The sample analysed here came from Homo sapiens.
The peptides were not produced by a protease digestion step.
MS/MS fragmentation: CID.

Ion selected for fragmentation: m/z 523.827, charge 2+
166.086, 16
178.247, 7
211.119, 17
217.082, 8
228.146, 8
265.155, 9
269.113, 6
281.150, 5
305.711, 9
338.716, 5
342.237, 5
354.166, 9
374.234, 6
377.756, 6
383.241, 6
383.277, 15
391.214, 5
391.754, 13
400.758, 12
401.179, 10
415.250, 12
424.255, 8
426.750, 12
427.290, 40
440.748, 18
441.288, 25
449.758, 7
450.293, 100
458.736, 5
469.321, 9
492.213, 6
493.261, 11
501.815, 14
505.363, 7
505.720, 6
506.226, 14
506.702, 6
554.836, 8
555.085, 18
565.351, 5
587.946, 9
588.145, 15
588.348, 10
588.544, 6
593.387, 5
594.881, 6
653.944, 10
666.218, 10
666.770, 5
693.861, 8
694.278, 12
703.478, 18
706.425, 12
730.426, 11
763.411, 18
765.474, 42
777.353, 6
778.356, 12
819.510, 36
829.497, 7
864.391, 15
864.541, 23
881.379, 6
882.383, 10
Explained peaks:
166.086 → y1 +F
265.155 → y2 +V
706.425 → y6
819.510 → y7 +I
228.146 → b2 +AR
305.711 → b5++ +IIR
391.754 → b7++ +TA
441.288 → b8++ +V
211.119 → b2-NH3
593.387 → b5-NH3
765.474 → b7-NH3
383.241 → b7-NH3++
864.541 → b8-NH3
383.277 → RII internal
Assignment: ARIIRTAVF
Match probability: 0.99
Chemical formula: C48H83N15O11
Explained intensity: 29%
Backbone bonds with an ion: 5 of 8
Species: Homo sapiens
Observed mass: 1045.639 Da
Stretches of unproven order: A1-R2, I4-R5, T6-A7